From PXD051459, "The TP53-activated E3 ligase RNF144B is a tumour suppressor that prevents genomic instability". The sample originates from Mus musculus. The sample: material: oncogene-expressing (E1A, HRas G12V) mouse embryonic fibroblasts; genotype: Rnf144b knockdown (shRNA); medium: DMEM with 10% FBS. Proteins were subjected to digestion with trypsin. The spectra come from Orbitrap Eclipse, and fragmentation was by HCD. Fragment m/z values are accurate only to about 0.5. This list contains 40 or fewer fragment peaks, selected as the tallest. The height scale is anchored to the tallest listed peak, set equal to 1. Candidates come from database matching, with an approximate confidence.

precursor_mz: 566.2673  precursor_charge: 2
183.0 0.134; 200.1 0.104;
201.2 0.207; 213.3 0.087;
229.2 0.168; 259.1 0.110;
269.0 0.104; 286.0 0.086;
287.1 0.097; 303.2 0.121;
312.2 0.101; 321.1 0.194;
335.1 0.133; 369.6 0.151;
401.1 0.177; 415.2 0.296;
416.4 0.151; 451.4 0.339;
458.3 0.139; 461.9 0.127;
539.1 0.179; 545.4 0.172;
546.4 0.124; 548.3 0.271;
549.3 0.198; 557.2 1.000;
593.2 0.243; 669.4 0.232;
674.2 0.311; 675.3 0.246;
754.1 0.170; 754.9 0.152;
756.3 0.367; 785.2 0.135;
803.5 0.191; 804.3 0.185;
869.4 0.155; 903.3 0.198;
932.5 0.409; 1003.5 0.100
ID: QAEEEELQR
Conf.: high
Lower-ranked matches: -
Molecular formula: C45H74N14O20 | Monoisotopic mass: 1130.5204 Da | Mass error: -0.3 ppm | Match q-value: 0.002 | Species: Mus musculus | Measured neutral mass: 1130.520 Da | Residues the ladder does not order: Q8-R9
Ions assigned: b(2)+ = 200.1, y(2)+ = 303.2, b(3)-NH3+ = 312.2, y(3)+ = 416.4, b(4)+ = 458.3, y(4)+ = 545.4, precursor-H2O++ = 557.2, y(5)+ = 674.2, y(6)+ = 803.5, y(7)+ = 932.5, y(8)+ = 1003.5